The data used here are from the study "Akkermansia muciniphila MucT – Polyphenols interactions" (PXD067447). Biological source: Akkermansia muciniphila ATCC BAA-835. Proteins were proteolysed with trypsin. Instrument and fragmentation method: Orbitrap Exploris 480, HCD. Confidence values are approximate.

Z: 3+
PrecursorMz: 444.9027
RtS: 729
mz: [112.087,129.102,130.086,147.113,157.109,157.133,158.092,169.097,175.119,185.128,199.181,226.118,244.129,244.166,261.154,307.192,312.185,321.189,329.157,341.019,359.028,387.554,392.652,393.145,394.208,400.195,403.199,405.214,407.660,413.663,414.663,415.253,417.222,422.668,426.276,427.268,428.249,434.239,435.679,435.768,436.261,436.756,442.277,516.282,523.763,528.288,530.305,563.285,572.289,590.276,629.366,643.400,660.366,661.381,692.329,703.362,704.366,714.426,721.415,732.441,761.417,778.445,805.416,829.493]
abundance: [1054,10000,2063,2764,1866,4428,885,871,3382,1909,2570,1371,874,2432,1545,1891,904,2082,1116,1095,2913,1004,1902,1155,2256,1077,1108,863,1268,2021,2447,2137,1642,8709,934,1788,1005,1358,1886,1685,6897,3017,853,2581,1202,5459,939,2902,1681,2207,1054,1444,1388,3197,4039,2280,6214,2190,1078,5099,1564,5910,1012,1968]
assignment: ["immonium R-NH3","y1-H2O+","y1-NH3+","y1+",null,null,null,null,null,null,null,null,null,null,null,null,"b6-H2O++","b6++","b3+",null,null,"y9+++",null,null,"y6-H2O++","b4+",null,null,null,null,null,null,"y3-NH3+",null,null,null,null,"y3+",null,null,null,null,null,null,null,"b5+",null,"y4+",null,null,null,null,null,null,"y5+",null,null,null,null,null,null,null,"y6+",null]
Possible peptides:
1. GDRAKLEEC[+71.0371]LK (favoured, 75%)
Observed mass: 1331.686 Da